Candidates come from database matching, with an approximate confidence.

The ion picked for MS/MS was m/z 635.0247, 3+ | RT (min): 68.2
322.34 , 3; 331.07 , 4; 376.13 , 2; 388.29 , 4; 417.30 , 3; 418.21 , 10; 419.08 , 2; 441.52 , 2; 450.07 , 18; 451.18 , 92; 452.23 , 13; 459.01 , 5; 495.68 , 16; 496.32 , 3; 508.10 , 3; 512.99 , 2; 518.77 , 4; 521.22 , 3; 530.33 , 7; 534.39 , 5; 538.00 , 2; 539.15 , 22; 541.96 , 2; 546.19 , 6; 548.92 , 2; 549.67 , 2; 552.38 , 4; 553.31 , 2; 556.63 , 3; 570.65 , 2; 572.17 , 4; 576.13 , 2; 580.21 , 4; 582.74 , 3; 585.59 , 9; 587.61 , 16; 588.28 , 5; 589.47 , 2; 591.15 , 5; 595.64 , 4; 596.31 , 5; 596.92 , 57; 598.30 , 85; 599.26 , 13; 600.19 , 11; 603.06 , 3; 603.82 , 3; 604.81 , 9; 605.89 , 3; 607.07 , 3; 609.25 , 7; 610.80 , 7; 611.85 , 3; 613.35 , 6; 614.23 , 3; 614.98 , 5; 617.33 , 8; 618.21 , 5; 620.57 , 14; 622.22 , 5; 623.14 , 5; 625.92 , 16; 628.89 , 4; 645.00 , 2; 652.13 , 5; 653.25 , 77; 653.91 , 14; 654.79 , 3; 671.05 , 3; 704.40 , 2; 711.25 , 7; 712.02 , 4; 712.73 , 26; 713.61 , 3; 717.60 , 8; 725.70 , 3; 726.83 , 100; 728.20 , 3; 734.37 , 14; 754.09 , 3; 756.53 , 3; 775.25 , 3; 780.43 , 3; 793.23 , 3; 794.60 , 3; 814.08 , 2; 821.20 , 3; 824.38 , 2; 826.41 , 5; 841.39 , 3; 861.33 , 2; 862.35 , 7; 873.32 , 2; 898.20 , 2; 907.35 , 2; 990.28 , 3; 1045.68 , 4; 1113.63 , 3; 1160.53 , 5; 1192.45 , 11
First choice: [TMTpro]-LQGMQQSDLFK[TMTpro]
Confidence in the match: very high
Elemental formula: C72[13C]14H141N17[15N]4O24S | Monoisotopic mass: 1902.0530 Da | Cleavages seen: 9 of 10 | Source protein: Muscular LMNA-interacting protein (MLIP, Q5VWP3) | Location: 127-137 | Protein's organism: Homo sapiens | Measured neutral mass: 1902.052 Da | Order not shown by the fragments: G3-M4
Ion assignments: {"418.21": "b1", "419.08": "b1 13C", "451.18": "y1", "452.23": "y1 13C", "495.68": "b6 2+", "521.22": "y6 2+", "539.15": "b7 2+", "546.19": "b2", "585.59": "y7 2+", "596.92": "b8 2+", "598.30": "y2", "599.26": "y2 13C", "653.25": "b9 2+", "726.83": "b10 2+", "734.37": "b4", "826.41": "y4", "862.35": "b5", "1192.45": "b8"}

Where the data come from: Sample organism: Homo sapiens. The digest was prepared with trypsin. The spectra come from Orbitrap Fusion Lumos, and fragmentation was by CID. Fragment m/z values are accurate only to about 0.5.